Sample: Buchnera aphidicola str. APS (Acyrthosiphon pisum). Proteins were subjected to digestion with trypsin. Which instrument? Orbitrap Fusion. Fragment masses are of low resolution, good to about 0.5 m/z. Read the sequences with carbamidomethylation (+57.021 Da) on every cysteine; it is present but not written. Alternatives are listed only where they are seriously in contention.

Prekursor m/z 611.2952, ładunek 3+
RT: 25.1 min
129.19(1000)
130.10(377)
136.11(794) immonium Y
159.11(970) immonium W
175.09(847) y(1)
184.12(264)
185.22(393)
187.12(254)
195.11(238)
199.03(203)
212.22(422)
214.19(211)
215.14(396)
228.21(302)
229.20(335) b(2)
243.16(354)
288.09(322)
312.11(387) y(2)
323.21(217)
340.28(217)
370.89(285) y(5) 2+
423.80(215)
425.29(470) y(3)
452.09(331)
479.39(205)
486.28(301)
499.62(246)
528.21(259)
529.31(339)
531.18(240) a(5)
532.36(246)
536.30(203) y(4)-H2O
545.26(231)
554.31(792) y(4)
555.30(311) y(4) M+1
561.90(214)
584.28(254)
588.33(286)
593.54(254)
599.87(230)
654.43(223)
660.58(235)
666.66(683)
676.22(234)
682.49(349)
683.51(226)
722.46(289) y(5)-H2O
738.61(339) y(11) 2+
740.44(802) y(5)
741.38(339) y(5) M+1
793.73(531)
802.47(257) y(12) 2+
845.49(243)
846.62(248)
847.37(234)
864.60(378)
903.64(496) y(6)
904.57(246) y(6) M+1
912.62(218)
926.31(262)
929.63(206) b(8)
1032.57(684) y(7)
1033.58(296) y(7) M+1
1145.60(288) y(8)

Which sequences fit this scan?
  NNQSDKIEYWEIHR [firm, 99%]